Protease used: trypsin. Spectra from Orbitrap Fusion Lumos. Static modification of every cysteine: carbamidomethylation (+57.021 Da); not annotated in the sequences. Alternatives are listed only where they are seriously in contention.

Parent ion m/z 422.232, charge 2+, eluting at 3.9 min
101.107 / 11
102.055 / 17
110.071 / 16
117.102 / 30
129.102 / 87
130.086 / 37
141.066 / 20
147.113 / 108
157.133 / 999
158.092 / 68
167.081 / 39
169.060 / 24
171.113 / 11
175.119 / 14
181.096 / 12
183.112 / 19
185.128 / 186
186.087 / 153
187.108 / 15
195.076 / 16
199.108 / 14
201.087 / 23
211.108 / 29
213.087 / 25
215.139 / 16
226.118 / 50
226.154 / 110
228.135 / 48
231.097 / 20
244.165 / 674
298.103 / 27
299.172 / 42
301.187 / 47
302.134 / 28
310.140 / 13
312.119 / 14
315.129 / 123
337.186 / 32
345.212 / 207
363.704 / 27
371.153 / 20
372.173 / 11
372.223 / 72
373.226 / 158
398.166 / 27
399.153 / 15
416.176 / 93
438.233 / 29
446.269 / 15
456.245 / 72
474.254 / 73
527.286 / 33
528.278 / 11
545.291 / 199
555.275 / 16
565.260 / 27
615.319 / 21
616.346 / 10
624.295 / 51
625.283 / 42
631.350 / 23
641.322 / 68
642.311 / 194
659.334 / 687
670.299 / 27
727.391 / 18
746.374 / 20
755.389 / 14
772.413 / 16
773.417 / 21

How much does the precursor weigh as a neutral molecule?
First m/z − 1.00728, then × 2: 842.449 Da.

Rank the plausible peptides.
ALNAETPK, confident, 99%

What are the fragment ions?
| m/z | ion |
|---|---|
| 101.11 | K immonium |
| 102.06 | E immonium |
| 129.10 | y1-H2O |
| 130.09 | y1-NH3 |
| 147.11 | y1 |
| 157.13 | a2 |
| 158.09 | int(NA-CO) |
| 171.11 | int(TP-CO) |
| 181.10 | int(TP-H2O) |
| 185.13 | b2 |
| 186.09 | int(NA) |
| 199.11 | int(TP) |
| 201.09 | int(AE) |
| 213.09 | int(ET-H2O) |
| 226.15 | y2-H2O |
| 228.14 | int(LN) |
| 231.10 | int(ET) |
| 244.17 | y2 |
| 299.17 | b3 |
| 302.13 | int(AET) |
| 315.13 | int(NAE) |
| 345.21 | y3 |
| 416.18 | int(NAET) |
| 456.25 | y4-H2O |
| 474.25 | y4 |
| 527.29 | y5-H2O |
| 545.29 | y5 |
| 641.32 | y6-H2O |
| 642.31 | y6-NH3 |
| 659.33 | y6 |
| 755.39 | y7-NH3 |
| 772.41 | y7 |

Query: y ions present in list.
y1, y2, y3, y4, y5, y6 and y7.

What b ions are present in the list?
b2 and b3.

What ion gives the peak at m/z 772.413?
The ion y7 gives the peak at m/z 772.413; it corresponds to the last 7 residues (LNAETPK), charge 1+.

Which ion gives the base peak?
The ion observed at m/z 157.133 is a2. It represents the first 2 residues (AL), charge 1+, minus CO.